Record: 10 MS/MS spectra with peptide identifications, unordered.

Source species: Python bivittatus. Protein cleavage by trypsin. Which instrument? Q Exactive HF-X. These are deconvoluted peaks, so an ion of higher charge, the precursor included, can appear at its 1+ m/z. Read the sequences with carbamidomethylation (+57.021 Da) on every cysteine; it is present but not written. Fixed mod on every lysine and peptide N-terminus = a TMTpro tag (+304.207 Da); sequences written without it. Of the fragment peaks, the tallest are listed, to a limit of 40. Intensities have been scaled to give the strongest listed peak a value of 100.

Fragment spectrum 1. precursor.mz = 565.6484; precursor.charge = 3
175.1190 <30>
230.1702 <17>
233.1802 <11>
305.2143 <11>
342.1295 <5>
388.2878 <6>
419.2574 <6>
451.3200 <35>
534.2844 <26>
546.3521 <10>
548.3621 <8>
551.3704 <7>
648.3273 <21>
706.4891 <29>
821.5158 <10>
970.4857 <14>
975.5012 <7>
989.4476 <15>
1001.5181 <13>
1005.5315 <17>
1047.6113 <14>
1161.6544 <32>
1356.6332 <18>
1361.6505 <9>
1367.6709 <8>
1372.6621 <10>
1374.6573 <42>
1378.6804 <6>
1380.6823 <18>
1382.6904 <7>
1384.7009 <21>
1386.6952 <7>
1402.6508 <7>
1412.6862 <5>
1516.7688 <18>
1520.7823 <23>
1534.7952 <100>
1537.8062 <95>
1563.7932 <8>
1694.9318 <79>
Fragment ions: 175.1190 = y1 +R | 706.4891 = y3 +VK | 821.5158 = y4 +D | 1047.6113 = y6 +PE | 1161.6544 = y7 +N | 419.2574 = b1 +N | 534.2844 = b2 +D | 648.3273 = b3 +N | 989.4476 = b6 +PED | 1694.9318 = precursor | 342.1295 = internal PED | 305.2143 = intact tag
Hits:
- NDNPEDVKR | 0.99
Chemical formula: C59[13C]14H121N17[15N]4O24; Calculated monoisotopic mass: 1693.9244 Da; Precursor mass error: -0.6 ppm; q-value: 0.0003; Source protein: Stress-induced-phosphoprotein 1 (STIP1, A0A9F2R3D1); Precursor neutral mass: 1693.923 Da; Residues the ladder does not order: P4-E5, V7-K8

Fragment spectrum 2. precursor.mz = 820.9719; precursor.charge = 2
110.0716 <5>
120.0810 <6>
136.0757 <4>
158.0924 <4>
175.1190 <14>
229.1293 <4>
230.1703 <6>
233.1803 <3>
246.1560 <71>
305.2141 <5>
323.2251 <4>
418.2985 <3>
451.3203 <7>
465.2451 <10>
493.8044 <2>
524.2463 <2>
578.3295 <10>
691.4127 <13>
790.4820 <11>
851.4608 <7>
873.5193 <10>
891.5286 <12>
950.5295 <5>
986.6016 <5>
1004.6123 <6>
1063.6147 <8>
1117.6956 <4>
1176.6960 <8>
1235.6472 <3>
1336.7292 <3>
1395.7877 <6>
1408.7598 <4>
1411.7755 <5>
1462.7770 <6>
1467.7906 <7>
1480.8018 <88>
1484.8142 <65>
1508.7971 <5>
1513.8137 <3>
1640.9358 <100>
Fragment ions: 175.1190 = y1 +R | 246.1560 = y2 +A | 524.2463 = y4 +YD | 851.4608 = y7 +TLL | 950.5295 = y8 +V | 1063.6147 = y9 +L | 1176.6960 = y10 +L | 465.2451 = b1 +C | 578.3295 = b2 +L | 691.4127 = b3 +L | 790.4820 = b4 +V | 891.5286 = b5 +T | 1004.6123 = b6 +L | 1117.6956 = b7 +L | 1395.7877 = b9 +YD | 158.0924 = y1-17 | 229.1293 = y2-17 | 873.5193 = b5-18 | 986.6016 = b6-18 | 1640.9358 = precursor | 136.0757 = Imm-Y | 305.2141 = intact tag
Hits:
- CLLVTLLYDAR | 0.99
Chemical formula: C68[13C]7H126N16[15N]2O20S; Calculated monoisotopic mass: 1639.9292 Da; Precursor mass error: +0.0 ppm; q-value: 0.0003; Source protein: thiopurine S-methyltransferase (TPMT, A0A9F5J019); Precursor neutral mass: 1639.929 Da; Residues the ladder does not order: Y8-D9

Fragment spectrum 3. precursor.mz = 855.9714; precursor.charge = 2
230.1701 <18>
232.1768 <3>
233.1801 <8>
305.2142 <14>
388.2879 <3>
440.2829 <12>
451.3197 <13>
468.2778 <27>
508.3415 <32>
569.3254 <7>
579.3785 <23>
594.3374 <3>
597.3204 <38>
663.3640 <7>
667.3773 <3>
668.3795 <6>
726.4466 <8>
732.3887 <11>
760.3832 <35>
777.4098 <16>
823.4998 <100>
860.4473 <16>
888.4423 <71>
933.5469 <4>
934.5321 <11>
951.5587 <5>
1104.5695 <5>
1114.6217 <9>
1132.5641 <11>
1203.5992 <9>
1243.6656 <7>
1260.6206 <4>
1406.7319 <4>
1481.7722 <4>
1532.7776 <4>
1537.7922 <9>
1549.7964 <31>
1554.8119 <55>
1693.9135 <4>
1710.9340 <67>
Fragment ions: 451.3197 = y1 +K | 508.3415 = y2 +G | 579.3785 = y3 +A | 726.4466 = y4 +F | 823.4998 = y5 +P | 951.5587 = y6 +Q | 1114.6217 = y7 +Y | 1243.6656 = y8 +E | 468.2778 = b1 +Y | 597.3204 = b2 +E | 760.3832 = b3 +Y | 888.4423 = b4 +Q | 1132.5641 = b6 +PF | 1203.5992 = b7 +A | 1260.6206 = b8 +G | 934.5321 = y6-17 | 440.2829 = a1 | 569.3254 = a2 | 732.3887 = a3 | 860.4473 = a4 | 1104.5695 = a6 | 1710.9340 = precursor | 305.2142 = intact tag
Hits:
- YEYQPFAGK | 0.99
Chemical formula: C69[13C]14H121N13[15N]4O21; Calculated monoisotopic mass: 1709.9274 Da; Precursor mass error: +0.5 ppm; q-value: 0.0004; Source protein: WD repeat-containing protein 1 (WDR1, A0A9F3QVT1); Precursor neutral mass: 1709.928 Da; Residues the ladder does not order: none

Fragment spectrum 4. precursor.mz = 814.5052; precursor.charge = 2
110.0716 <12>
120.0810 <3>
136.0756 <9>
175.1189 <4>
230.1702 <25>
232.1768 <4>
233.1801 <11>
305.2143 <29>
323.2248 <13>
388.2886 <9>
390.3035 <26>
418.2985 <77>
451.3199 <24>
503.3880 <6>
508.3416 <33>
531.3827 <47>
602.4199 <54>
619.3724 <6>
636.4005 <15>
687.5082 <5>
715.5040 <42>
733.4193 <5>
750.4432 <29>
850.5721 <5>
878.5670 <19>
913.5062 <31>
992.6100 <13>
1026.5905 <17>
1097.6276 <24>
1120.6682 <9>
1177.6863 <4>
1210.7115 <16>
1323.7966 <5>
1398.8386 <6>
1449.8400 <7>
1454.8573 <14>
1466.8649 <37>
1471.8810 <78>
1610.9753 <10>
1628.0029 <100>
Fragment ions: 451.3199 = y1 +K | 508.3416 = y2 +G | 636.4005 = y3 +Q | 750.4432 = y4 +N | 913.5062 = y5 +Y | 1026.5905 = y6 +L | 1097.6276 = y7 +A | 1210.7115 = y8 +I | 418.2985 = b1 +L | 531.3827 = b2 +I | 602.4199 = b3 +A | 715.5040 = b4 +L | 878.5670 = b5 +Y | 992.6100 = b6 +N | 1120.6682 = b7 +Q | 1177.6863 = b8 +G | 619.3724 = y3-17 | 733.4193 = y4-17 | 390.3035 = a1 | 503.3880 = a2 | 687.5082 = a4 | 850.5721 = a5 | 1628.0029 = precursor | 136.0756 = Imm-Y | 305.2143 = intact tag
Hits:
- LIALYNQGK | 0.99
Chemical formula: C63[13C]14H128N14[15N]4O19; Calculated monoisotopic mass: 1626.9954 Da; Precursor mass error: +0.3 ppm; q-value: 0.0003; Source protein: Synaptic vesicle membrane protein VAT-1 homolog isoform X2 (VAT1, A0A9F5IHX6); Precursor neutral mass: 1626.996 Da; Residues the ladder does not order: none

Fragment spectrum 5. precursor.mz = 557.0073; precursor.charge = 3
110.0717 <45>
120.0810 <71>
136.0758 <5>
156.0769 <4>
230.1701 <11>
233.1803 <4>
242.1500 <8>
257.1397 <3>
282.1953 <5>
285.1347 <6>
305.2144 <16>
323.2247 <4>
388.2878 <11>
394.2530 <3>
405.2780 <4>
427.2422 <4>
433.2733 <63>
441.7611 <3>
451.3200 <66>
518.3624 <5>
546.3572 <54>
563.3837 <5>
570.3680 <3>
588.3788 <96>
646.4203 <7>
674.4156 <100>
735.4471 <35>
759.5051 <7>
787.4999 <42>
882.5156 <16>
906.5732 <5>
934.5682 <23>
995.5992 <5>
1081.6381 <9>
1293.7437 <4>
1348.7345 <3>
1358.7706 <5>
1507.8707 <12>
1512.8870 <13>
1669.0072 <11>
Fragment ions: 451.3200 = y1 +K | 588.3788 = y2 +H | 735.4471 = y3 +F | 882.5156 = y4 +F | 441.7611 = y4^2 | 995.5992 = y5 +I | 433.2733 = b1 +Q | 546.3572 = b2 +I | 674.4156 = b3 +Q | 787.4999 = b4 +I | 934.5682 = b5 +F | 1081.6381 = b6 +F | 570.3680 = y2-18 | 405.2780 = a1 | 518.3624 = a2 | 646.4203 = a3 | 759.5051 = a4 | 906.5732 = a5 | 1669.0072 = precursor | 242.1500 = internal IQ | 257.1397 = internal FH-28 | 285.1347 = internal FH | 110.0717 = Imm-H | 120.0810 = Imm-F | 305.2144 = intact tag
Hits:
- QIQIFFHK | 0.99
Chemical formula: C68[13C]14H127N15[15N]4O17; Calculated monoisotopic mass: 1668.0008 Da; Precursor mass error: -0.5 ppm; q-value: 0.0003; Source protein: Acyl-coenzyme A thioesterase 1-like (LOC103063836, A0A9F2WIP3); Precursor neutral mass: 1668.000 Da; Residues the ladder does not order: none

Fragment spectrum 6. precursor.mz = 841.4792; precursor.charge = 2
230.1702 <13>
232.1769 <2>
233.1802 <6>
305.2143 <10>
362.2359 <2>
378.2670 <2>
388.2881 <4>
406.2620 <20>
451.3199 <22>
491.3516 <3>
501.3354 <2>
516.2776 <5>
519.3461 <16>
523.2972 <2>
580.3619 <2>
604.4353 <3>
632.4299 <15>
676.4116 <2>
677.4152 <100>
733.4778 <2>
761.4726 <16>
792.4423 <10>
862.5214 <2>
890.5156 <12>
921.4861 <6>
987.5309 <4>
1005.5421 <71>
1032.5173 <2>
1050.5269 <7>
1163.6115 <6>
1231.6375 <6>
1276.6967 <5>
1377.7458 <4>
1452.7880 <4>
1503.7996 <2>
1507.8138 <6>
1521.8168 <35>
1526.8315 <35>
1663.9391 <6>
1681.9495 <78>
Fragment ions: 451.3199 = y1 +K | 580.3619 = y2 +E | 677.4152 = y3 +P | 792.4423 = y4 +D | 921.4861 = y5 +E | 1050.5269 = y6 +E | 1163.6115 = y7 +L | 1276.6967 = y8 +L | 406.2620 = b1 +T | 519.3461 = b2 +L | 632.4299 = b3 +L | 761.4726 = b4 +E | 890.5156 = b5 +E | 1005.5421 = b6 +D | 1231.6375 = b8 +PE | 1032.5173 = y6-18 | 501.3354 = b2-18 | 987.5309 = b6-18 | 378.2670 = a1 | 491.3516 = a2 | 604.4353 = a3 | 733.4778 = a4 | 862.5214 = a5 | 1681.9495 = precursor | 305.2143 = intact tag
Hits:
- TLLEEDPEK | 0.99
Chemical formula: C62[13C]14H126N12[15N]4O25; Calculated monoisotopic mass: 1680.9431 Da; Precursor mass error: +0.4 ppm; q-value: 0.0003; Source protein: 5-demethoxyubiquinone hydroxylase, mitochondrial (COQ7, A0A9F2WES4); Precursor neutral mass: 1680.944 Da; Residues the ladder does not order: none

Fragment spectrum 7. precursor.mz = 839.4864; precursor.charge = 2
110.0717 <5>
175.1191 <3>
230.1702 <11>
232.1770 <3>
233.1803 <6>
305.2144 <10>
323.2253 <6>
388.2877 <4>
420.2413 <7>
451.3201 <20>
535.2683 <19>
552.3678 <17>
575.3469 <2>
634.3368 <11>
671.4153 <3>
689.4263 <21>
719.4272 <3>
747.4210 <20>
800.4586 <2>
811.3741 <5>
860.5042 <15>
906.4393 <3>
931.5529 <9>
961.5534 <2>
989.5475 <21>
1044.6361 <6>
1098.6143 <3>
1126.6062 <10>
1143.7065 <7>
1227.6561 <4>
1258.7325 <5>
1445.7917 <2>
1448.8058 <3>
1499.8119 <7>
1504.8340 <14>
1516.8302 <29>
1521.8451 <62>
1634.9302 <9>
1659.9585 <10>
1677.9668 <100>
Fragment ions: 451.3201 = y1 +K | 552.3678 = y2 +T | 689.4263 = y3 +H | 931.5529 = y5 +LE | 1044.6361 = y6 +L | 1143.7065 = y7 +V | 1258.7325 = y8 +D | 420.2413 = b1 +D | 535.2683 = b2 +D | 634.3368 = b3 +V | 747.4210 = b4 +L | 860.5042 = b5 +L | 989.5475 = b6 +E | 1126.6062 = b7 +H | 1227.6561 = b8 +T | 671.4153 = y3-18 | 800.4586 = y4-18 | 719.4272 = a4 | 961.5534 = a6 | 1098.6143 = a7 | 1677.9668 = precursor | 110.0717 = Imm-H | 305.2144 = intact tag
Hits:
- DDVLLEHTK | 0.99
Chemical formula: C62[13C]14H126N14[15N]4O23; Calculated monoisotopic mass: 1676.9594 Da; Precursor mass error: -0.7 ppm; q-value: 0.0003; Source protein: ATP-dependent (S)-NAD(P)H-hydrate dehydratase (NAXD, A0A9F2R4N9); Precursor neutral mass: 1676.958 Da; Residues the ladder does not order: none

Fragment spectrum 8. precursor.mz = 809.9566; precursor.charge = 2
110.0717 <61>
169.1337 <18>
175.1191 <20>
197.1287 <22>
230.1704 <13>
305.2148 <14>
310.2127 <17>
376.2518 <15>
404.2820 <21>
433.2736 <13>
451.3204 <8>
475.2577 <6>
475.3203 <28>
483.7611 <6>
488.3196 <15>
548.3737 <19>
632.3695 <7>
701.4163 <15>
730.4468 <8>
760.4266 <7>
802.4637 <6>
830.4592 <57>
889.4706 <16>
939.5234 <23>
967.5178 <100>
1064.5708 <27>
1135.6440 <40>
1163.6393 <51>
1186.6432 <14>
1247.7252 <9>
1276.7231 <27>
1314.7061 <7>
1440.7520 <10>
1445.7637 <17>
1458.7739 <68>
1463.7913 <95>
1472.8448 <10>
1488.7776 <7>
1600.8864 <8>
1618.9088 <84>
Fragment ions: 175.1191 = y1 +R | 488.3196 = y4 +SLI | 730.4468 = y6 +LE | 1186.6432 = y10 | 433.2736 = b1 +Q | 632.3695 = b3 +AQ | 760.4266 = b4 +Q | 889.4706 = b5 +E | 1618.9088 = precursor | 305.2148 = intact tag
Hits:
- QAQQELESLIR | 0.90
Chemical formula: C63[13C]7H120N18[15N]2O23; Calculated monoisotopic mass: 1617.9011 Da; Precursor mass error: -1.5 ppm; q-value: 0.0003; Source protein: Vigilin (LOC103066474, A0A9F2R3M7); Precursor neutral mass: 1617.899 Da; Residues the ladder does not order: A2-Q3, L6-E7, S8-I10

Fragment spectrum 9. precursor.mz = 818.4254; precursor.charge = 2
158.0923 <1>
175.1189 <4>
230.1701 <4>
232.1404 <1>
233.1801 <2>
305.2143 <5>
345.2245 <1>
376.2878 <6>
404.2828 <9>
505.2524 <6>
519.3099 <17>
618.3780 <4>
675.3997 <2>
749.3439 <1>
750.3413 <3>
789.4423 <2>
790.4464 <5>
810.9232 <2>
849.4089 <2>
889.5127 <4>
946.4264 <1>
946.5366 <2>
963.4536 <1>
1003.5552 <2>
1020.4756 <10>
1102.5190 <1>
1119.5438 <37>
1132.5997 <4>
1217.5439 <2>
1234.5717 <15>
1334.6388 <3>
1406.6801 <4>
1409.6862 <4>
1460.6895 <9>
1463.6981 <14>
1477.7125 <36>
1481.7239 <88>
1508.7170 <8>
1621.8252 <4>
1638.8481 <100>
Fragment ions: 175.1189 = y1 +R | 232.1404 = y2 +G | 345.2245 = y3 +L | 505.2524 = y4 +C | 404.2828 = b1 +V | 519.3099 = b2 +D | 618.3780 = b3 +V | 675.3997 = b4 +G | 789.4423 = b5 +N | 158.0923 = y1-17 | 376.2878 = a1 | 305.2143 = intact tag
Hits:
- VDVGNVGGECLGR | 0.90
Chemical formula: C61[13C]7H115N19[15N]2O23S; Calculated monoisotopic mass: 1634.8371 Da; Precursor mass error: -0.5 ppm; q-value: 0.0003; Source protein: Hemoglobin subunit beta-like (LOC103062685, A0A9F2RFP6); Precursor neutral mass: 1634.836 Da; Residues the ladder does not order: V6-E9

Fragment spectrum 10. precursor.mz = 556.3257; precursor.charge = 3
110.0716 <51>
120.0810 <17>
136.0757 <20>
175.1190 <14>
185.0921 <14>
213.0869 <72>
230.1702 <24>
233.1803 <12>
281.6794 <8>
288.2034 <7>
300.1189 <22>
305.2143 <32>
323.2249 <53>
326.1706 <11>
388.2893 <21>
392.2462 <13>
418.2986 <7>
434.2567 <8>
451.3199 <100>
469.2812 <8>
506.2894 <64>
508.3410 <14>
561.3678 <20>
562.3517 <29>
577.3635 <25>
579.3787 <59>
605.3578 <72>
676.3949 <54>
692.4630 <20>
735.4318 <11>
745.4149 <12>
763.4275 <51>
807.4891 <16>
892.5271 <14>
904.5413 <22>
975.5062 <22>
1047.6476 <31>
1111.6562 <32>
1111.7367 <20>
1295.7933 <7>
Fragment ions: 451.3199 = y1 +K | 579.3787 = y2 +Q | 692.4630 = y3 +I | 807.4891 = y4 +D | 904.5413 = y5 +P | 392.2462 = b1 +S | 506.2894 = b2 +N | 605.3578 = b3 +V | 676.3949 = b4 +A | 763.4275 = b5 +S | 975.5062 = b7 +PD | 561.3678 = y2-18 | 562.3517 = y2-17 | 281.6794 = y2-17^2 | 745.4149 = b5-18 | 577.3635 = a3 | 735.4318 = a5 | 185.0921 = internal SP | 213.0869 = internal PD | 300.1189 = internal SPD | 326.1706 = internal PDI | 305.2143 = intact tag
Hits:
- SNVASPDIQK | 0.99
Chemical formula: C60[13C]14H125N15[15N]4O23; Calculated monoisotopic mass: 1665.9547 Da; Precursor mass error: +0.4 ppm; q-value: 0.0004; Source protein: Apolipoprotein B-100 (APOB, A0A9F3QUS3); Precursor neutral mass: 1665.955 Da; Residues the ladder does not order: none